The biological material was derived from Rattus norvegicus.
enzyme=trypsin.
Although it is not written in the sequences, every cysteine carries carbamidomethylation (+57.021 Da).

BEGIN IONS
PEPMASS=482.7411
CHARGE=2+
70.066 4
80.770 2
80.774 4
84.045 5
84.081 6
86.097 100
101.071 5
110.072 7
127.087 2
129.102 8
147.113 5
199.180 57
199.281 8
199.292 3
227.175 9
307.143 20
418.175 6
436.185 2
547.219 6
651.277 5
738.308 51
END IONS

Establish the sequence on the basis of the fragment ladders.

The 2+ precursor at m/z 482.7411 corresponds to a neutral mass of 963.468 Da.

With water plus a proton (19.018) as the starting point, the y ladder from the C-terminus reads:
y1 147.113: +128.095 = K
y2 307.143: +160.030 = C(+57.02)
y3 436.185: +129.042 = E
y5 651.277: +215.092 = a gap that may be N + T, or Q + S (this step gives no order)
y6 738.308: +87.031 = S
Taking the last y ion from MH+ leaves 226.17 = perhaps L/I + L/I

That gives <226.17>S<215.092>ECK; these steps do not settle the rest.

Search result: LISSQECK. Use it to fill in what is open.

- LI: calculated 226.168, observed 226.17
- SQ: calculated 215.091, observed 215.092
Total: 963.470 Da calculated, 963.468 Da from the precursor.

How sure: 99%
Interpreted peaks: 84.045 = imm E-H2O, 84.081 = imm K-NH3, 86.097 = imm L/I, 101.071 = imm Q, 129.102 = y1-H2O, 147.113 = y1, 199.180 = a2, 227.175 = b2, 307.143 = y2, 418.175 = y3-H2O, 436.185 = y3, 547.219 = y4-NH3, 651.277 = y5, 738.308 = y6